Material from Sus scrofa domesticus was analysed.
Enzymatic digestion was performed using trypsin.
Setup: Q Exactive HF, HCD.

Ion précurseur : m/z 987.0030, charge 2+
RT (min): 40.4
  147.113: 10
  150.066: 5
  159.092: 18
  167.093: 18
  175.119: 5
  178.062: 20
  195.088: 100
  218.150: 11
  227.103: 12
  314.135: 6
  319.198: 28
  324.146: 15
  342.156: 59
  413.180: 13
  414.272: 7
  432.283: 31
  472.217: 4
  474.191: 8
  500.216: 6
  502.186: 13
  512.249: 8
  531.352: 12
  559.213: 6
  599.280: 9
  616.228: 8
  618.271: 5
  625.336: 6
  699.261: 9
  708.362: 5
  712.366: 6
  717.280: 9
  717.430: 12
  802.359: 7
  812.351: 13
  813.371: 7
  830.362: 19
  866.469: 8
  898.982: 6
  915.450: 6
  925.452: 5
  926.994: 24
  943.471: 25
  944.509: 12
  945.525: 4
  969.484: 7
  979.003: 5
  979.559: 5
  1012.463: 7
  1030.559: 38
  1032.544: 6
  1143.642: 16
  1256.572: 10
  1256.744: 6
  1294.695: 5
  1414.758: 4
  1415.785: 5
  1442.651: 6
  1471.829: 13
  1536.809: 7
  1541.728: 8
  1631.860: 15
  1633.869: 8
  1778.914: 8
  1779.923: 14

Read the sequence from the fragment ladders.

Precursor m/z 987.0030, charge 2+, neutral mass 1971.991 Da.

Take water plus a proton (19.018) as the start and read the y series from the C-terminus:
y1 147.113: +128.095 = K
y2 218.150: +71.037 = A
y3 319.198: +101.048 = T
y4 432.283: +113.085 = L/I
y5 531.352: +99.069 = V
y6 717.430: +186.078 = W
y? 1030.559: +313.129 = a gap (residues unknown)
y? 1143.642: +113.083 = L/I
y? 1256.744: +113.102 = L/I
y? 1471.829: +215.085 = a gap that fits N + T, or Q + S (order open)
y? 1631.860: +160.031 = C(+57.02)
y? 1778.914: +147.054 = F
Step from the final y ion to the whole peptide (MH+): 194.08 = a gap that fits G + H (order open)

Reading the b ions from the N-terminus, with a proton (1.007) as the start:
b2 195.088: +194.081 = a gap that fits G + H (order open)
b3 342.156: +147.068 = F
b4 502.186: +160.030 = C(+57.02)
b5 559.213: +57.027 = G
b6 616.228: +57.015 = G
b7 717.280: +101.052 = T
b8 830.362: +113.082 = L/I
b? 1256.572: +426.210 = a gap (residues unknown)
b? 1442.651: +186.079 = W
b? 1541.728: +99.077 = V

Putting the steps together: [194.081 Da]FC[Carbamidomethyl]GGTLL[313.129 Da]WVLTAK. This is not a full sequence. Any L could be I.

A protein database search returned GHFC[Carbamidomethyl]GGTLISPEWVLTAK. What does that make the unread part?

GH accounts for the 194.081 gap (calc. 194.080).
SPE accounts for the 313.129 gap (calc. 313.127).
Total: 1971.988 Da calculated, 1971.991 Da from the precursor.

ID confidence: 0.99
Peak identities: 195.09 b2; 342.16 b3; 1030.56 y9; 432.28 y4; 319.20 y3; 830.36 b8; 167.09 a2; 159.09 imm. W; 1143.64 y10; 1631.86 y15; 324.15 b3-H2O; 1779.92 y16 isotope; 502.19 b4; 1471.83 y14; 413.18 internal PEW; 812.35 b8-H2O; 531.35 y5; 717.43 y6; 227.10 internal PE; 218.15 y2; 1256.57 b12; 147.11 y1; 699.26 b7-H2O; 717.28 b7; 1778.91 y16; 616.23 b6; 1541.73 b14; 512.25 internal PEWV; 474.19 a4; 1012.46 b10-H2O; 414.27 y4-H2O; 500.22 internal SPEW; 314.14 internal SPE; 559.21 b5; 1442.65 b13; 625.34 internal PEWVL; 1256.74 y11